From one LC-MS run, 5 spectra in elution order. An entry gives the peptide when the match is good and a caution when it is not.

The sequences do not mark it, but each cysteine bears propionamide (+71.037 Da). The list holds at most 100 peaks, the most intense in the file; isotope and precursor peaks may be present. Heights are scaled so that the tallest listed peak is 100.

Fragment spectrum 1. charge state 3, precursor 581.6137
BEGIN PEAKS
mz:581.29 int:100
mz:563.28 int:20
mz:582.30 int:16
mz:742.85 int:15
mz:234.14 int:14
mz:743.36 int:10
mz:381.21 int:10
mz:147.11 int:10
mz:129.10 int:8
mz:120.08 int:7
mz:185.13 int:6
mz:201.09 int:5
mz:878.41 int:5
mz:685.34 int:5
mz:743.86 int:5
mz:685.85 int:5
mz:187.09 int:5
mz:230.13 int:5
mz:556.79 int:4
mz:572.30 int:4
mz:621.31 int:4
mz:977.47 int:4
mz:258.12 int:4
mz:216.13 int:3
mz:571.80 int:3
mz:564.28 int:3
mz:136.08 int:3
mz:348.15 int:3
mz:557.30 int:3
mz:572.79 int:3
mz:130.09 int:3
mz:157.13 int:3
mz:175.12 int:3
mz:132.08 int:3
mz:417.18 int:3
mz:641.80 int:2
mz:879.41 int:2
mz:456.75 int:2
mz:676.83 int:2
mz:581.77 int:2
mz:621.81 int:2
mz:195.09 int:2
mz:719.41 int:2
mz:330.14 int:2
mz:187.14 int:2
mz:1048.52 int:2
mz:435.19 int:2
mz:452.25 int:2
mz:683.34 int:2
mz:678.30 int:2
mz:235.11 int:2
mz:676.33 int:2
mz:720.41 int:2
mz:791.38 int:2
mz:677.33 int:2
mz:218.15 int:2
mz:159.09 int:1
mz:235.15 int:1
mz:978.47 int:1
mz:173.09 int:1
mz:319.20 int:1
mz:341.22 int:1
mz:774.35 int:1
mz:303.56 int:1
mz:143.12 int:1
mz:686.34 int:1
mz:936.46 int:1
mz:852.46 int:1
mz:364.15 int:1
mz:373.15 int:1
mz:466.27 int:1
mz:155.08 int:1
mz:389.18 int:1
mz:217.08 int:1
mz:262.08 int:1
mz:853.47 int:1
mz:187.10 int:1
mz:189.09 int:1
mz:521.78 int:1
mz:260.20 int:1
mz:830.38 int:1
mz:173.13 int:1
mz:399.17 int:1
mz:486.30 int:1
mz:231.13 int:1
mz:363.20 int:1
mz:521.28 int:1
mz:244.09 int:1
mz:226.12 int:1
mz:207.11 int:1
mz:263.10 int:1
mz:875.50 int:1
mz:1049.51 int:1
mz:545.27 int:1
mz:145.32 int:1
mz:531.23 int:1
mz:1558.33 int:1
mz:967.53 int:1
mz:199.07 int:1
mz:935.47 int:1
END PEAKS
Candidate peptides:
1. AWDQEAEGAGPELGRR with an M+1 precursor [90%]
PTMs: none; Explained intensity: 19%
Matched peaks:
742.85	y14²⁺
743.36	y14²⁺ M+1
685.34	y13²⁺
743.86	y14²⁺ M+2
685.85	y13²⁺ M+1
230.13	a2
556.79	y11²⁺
621.31	y12²⁺
258.12	b2
557.30	y11²⁺ M+1
175.12	y1
456.75	y9²⁺
676.83	y13-NH3²⁺
621.81	y12²⁺ M+1
676.33	y13-H2O²⁺
677.33	y13-NH3²⁺ M+1
159.09	immonium W
373.15	b3
521.78	y10²⁺ M+1
231.13	a2 M+1
521.28	y10²⁺

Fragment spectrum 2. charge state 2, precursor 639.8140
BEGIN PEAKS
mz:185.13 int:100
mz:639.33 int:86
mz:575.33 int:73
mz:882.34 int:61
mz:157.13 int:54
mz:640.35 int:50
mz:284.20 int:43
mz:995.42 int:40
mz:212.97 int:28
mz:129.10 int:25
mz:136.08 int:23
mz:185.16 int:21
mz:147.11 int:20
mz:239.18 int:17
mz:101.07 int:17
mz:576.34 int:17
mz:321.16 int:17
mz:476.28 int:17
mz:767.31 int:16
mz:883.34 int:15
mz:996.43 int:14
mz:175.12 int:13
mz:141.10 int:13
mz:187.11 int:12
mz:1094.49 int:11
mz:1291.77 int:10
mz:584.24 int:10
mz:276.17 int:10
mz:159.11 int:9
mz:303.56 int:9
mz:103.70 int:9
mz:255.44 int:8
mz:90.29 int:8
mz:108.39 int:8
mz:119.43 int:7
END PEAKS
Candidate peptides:
1. ALVIDNGSGMCK [99%]
PTMs: only the fixed ones; Mass error: +2.1 ppm; Explained intensity: 47%
Matched peaks:
185.13	b2
882.34	y8
157.13	a2
284.20	b3
995.42	y9
129.10	y1-H2O
147.11	y1
321.16	y2
767.31	y7
883.34	y8 M+1
996.43	y9 M+1
1094.49	y10

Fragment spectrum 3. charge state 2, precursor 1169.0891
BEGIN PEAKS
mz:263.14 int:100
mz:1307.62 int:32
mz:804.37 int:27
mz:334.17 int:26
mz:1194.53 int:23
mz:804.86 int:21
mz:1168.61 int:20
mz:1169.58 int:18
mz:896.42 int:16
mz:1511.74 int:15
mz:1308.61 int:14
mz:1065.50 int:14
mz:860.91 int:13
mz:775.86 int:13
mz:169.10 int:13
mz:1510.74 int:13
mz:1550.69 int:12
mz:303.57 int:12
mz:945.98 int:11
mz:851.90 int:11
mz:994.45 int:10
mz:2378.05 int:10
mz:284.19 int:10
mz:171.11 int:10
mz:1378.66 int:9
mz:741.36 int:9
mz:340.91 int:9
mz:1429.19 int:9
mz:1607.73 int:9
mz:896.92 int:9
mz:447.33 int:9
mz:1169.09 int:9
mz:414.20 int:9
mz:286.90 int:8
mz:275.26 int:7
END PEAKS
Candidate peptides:
1. ESQELAQHAAEIGADGIAVIAPF [98%]
PTMs: none; Mass error: -0.5 ppm; Explained intensity: 68%
Matched peaks:
263.14	y2
1307.62	b12
804.37	b16²⁺
334.17	y3
1194.53	b11
896.42	b18²⁺
1308.61	b12 M+1
1065.50	b10
860.91	b17²⁺
775.86	b15²⁺
169.10	internal AP
1550.69	b15
945.98	b19²⁺
851.90	b17-H2O²⁺
994.45	b9
284.19	internal IAV
171.11	internal IG
1607.73	b16
896.92	b18²⁺ M+1
1169.09	parent²⁺

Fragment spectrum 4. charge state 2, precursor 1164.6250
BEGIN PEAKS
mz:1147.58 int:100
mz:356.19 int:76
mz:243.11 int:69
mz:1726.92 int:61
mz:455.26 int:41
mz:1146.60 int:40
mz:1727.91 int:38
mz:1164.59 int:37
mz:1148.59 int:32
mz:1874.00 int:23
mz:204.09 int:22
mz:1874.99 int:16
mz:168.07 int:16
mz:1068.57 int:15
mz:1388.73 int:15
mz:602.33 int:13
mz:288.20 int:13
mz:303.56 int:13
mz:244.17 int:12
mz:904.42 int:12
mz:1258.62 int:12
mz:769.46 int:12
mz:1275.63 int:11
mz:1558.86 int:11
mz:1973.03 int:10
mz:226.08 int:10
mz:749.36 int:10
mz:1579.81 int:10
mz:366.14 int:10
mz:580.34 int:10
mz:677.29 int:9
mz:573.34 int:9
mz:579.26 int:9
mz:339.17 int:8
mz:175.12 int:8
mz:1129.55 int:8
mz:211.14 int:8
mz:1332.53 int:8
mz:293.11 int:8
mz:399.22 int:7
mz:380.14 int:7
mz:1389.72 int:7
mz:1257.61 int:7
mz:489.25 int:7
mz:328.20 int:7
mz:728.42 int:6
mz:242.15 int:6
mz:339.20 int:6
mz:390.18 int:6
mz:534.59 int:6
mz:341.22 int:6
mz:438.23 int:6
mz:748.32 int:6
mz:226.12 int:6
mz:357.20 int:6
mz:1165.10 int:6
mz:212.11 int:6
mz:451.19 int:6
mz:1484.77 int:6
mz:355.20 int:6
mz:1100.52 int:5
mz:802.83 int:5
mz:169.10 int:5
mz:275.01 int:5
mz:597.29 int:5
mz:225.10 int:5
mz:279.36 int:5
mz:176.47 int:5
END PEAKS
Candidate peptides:
1. NQIVFPAGILQPPFFSAQQ(+0.98)PK [40%]
2. NQIVFPAGILQPPFFSAQ(+0.98)QPK [40%]
3. NQIVFPAGILQ(+0.98)PPFFSAQQPK [5%]
The doubt is over which residue is modified.
Matched peaks for the leading candidate:
1147.58	y10
356.19	b3
243.11	b2
1726.92	y16
455.26	b4
1727.91	y16 M+1
1148.59	y10 M+1
1874.00	y17
1388.73	y12
602.33	b5
244.17	y2
1258.62	y11-NH3
1275.63	y11
1973.03	y18
226.08	b2-NH3
580.34	internal PAGILQ
339.17	b3-NH3
1389.72	y12 M+1
489.25	internal PPFF
328.20	a3
242.15	internal QI
339.20	internal LQP
341.22	internal QIV
438.23	b4-NH3
226.12	internal QP
357.20	b3 M+1
1484.77	y13-NH3
355.20	y3-H2O
169.10	internal PA
225.10	b2-H2O

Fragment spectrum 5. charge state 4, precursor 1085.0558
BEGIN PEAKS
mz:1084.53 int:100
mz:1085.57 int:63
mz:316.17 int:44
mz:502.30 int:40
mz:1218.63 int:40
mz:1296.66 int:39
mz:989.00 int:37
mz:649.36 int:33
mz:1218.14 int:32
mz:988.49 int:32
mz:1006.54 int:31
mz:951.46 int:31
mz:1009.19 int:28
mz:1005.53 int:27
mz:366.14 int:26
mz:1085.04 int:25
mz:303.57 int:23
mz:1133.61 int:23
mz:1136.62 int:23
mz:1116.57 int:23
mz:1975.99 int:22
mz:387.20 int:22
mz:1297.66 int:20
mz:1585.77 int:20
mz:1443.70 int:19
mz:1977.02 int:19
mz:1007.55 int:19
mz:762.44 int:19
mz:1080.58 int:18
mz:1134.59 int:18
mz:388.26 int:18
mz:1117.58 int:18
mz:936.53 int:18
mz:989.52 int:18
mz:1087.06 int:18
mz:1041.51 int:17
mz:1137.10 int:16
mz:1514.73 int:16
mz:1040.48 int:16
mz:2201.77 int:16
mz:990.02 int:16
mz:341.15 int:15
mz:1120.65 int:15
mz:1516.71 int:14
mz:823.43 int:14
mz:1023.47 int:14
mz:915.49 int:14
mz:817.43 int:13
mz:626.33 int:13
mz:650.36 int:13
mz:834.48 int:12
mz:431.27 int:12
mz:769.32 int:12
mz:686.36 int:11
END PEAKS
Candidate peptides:
1. EGDPENTLLALQRPEAQLPVVYPFAAAM(+15.99)YQNELFNLQK with an M+3 precursor [80%]
Matched peaks:
316.17	internal PFA
502.30	y4
1296.66	y10
989.00	b18²⁺ M+1
649.36	y5
988.49	b18²⁺
1006.54	y8 M+1
1005.53	y8
1133.61	y9
1116.57	y9-NH3
1975.99	b18
387.20	internal PFAA
1297.66	y10 M+1
1585.77	y13
1443.70	y11
1007.55	y8 M+2
762.44	y6
388.26	y3
1117.58	y9-NH3 M+1
1514.73	y12
1040.48	b10
341.15	internal PEN
823.43	b15-H2O²⁺
1023.47	b10-NH3

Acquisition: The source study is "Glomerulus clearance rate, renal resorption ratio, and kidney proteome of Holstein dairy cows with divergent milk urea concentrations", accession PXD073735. Organism: Bos taurus. Conditions of this sample: strain: German Holstein; material: kidney cortex and medulla; medium: total mixed ration, 15% crude protein. Digestion of the proteins employed trypsin. Measured on Q Exactive HF.